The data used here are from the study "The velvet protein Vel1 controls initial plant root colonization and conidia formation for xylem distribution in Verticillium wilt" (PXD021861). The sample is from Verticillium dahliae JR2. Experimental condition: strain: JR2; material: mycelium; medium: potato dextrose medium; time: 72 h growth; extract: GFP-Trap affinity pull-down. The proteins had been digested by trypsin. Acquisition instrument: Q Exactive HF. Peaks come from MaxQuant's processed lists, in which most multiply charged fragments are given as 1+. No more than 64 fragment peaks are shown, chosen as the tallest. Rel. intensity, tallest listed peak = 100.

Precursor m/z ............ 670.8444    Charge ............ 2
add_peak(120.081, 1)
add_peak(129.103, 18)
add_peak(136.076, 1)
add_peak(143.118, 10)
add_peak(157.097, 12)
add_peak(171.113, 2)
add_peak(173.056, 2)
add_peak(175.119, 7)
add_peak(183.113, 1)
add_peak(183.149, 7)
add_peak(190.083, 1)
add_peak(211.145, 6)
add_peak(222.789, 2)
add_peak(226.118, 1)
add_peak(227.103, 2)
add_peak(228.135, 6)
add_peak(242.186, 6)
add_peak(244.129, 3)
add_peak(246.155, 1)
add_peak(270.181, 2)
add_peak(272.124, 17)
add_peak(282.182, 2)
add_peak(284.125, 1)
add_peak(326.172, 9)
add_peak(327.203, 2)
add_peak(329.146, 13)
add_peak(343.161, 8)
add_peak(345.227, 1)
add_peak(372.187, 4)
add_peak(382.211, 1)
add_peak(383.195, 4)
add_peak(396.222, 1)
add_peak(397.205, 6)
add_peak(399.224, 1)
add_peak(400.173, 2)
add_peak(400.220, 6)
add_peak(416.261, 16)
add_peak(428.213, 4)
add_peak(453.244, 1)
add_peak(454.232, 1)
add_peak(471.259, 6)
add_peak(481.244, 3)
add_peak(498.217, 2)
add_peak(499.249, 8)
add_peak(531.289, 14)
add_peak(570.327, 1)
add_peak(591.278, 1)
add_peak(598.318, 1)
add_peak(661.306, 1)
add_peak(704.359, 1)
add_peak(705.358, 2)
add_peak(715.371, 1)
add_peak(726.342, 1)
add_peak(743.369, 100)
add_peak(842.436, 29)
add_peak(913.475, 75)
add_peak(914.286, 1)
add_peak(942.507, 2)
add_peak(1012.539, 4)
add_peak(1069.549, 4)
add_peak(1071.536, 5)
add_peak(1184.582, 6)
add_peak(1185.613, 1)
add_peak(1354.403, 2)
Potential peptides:
  GVDGVAVPDDVAAR (very strong)
Molecular formula: C56H93N17O21
Calculated mass: 1339.6732 Da
Mass error: +0.8 ppm
Share of listed intensity explained: 84%
Cleavages seen: 10 of 13
Precursor neutral mass: 1339.674 Da
Fragment ions: a2 129.10 | internal-VA-CO 143.12 | b2 157.10 | internal-VA 171.11 | internal-DG 173.06 | y1 175.12 | internal-GVA 228.14 | a3 244.13 | y2 246.16 | internal-VAV 270.18 | b3 272.12 | internal-GVAV 327.20 | b4 329.15 | internal-DGVA 343.16 | y7^2+ 372.19 | internal-AVPD 383.20 | a5 400.22 | y4 416.26 | b5 428.21 | a6 471.26 | b6-H2O 481.24 | internal-PDDVA 498.22 | b6 499.25 | y5 531.29 | a7 570.33 | b7 598.32 | y7-NH3 726.34 | y7 743.37 | y8 842.44 | y9 913.48 | y10 1012.54 | y11 1069.55 | y12 1184.58